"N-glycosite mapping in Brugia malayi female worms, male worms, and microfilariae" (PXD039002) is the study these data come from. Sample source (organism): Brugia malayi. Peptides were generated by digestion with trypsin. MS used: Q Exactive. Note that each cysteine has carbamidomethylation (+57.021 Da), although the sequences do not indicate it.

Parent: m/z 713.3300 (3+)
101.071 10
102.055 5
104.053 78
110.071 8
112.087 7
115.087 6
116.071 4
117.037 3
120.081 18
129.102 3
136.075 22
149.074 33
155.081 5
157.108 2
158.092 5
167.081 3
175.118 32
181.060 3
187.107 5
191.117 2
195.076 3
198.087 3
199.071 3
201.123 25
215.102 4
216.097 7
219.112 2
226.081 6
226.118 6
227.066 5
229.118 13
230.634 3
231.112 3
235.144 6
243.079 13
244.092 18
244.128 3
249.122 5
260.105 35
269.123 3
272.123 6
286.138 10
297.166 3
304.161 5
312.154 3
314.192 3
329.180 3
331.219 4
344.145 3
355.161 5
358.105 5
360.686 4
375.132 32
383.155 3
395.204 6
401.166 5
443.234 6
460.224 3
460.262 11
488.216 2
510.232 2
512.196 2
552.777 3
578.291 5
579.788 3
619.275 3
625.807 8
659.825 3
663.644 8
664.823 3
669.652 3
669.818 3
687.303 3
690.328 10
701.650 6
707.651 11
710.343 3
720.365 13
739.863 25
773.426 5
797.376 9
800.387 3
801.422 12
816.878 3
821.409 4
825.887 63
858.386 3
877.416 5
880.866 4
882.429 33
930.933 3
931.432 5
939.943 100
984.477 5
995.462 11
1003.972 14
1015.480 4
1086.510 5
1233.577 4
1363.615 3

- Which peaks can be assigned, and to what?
  175.118 [y1]; 331.219 [y2]; 460.262 [y3]; 230.634 [y3^2+]; 625.807 [y10^2+]; 690.328 [y11^2+]; 739.863 [y12^2+]; 797.376 [y13^2+]; 825.887 [y14^2+]; 882.429 [y15^2+]; 939.943 [y16^2+]; 1003.972 [y17^2+]; 669.652 [y17^3+]; 260.105 [b2]; 375.132 [b3]; 488.216 [b4]; 157.108 [y1-H2O]; 158.092 [y1-NH3]; 314.192 [y2-NH3]; 443.234 [y3-NH3]; 687.303 [y5-NH3]; 800.387 [y6-NH3]; 1015.480 [y8-NH3]; 1086.510 [y9-NH3]; 1233.577 [y10-NH3]; 816.878 [y14-H2O^2+]; 930.933 [y16-H2O^2+]; 931.432 [y16-NH3^2+]; 995.462 [y17-NH3^2+]; 243.079 [b2-NH3]; 358.105 [b3-NH3]; 460.224 [a4]; 707.651 [precursor-NH3^3+]; 187.107 [int DV-CO]; 191.117 [int FA-CO]; 198.087 [int SQ-H2O]; 201.123 [int DI-CO]; 215.102 [int DV]; 216.097 [int SQ]; 219.112 [int FA]; 229.118 [int DI]; 244.092 [int QD]; 272.123 [int GDV]; 286.138 [int DIG]; 329.180 [int SQL]; 344.145 [int DVE]; 401.166 [int DIGD]; 101.071 [imm(Q)]; 102.055 [imm(E)]; 104.053 [imm(M)]; 112.087 [imm(R-NH3)]; 120.081 [imm(F)]

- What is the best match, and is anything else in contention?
  #1 MQDIGDVEFASQLEDERR | high, 99%